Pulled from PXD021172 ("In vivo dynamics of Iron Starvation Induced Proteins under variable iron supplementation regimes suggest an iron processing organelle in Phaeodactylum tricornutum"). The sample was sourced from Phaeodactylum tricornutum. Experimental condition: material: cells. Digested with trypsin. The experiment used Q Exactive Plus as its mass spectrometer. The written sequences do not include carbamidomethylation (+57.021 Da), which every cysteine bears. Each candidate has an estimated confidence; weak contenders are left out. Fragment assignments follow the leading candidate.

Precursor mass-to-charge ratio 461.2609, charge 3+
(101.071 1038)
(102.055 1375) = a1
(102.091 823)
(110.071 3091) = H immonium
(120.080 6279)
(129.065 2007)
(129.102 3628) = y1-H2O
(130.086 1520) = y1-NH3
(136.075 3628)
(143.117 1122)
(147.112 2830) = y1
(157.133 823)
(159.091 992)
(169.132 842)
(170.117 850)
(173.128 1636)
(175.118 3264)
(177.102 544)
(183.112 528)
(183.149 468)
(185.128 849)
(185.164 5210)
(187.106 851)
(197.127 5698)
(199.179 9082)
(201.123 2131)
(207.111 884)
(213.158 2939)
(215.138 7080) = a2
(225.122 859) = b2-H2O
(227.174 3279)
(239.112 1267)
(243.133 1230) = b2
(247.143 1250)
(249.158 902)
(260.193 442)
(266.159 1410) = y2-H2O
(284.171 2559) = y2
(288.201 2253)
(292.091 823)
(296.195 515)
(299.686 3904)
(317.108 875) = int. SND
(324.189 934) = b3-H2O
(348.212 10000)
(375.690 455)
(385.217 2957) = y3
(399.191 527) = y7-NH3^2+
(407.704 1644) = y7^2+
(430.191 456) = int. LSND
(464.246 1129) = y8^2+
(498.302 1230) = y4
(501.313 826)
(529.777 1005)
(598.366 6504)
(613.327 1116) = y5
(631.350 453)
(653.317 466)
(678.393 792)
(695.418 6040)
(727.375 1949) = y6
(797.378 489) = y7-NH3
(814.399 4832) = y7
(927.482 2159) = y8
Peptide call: EIVLLSNDITHK
Reliability: firm, 99%
Elemental formula: C61H104N16O20
Calculated monoisotopic mass: 1380.7613 Da
Share of listed intensity explained: 33%
Bonds covered: 9 of 11
Organism: Phaeodactylum tricornutum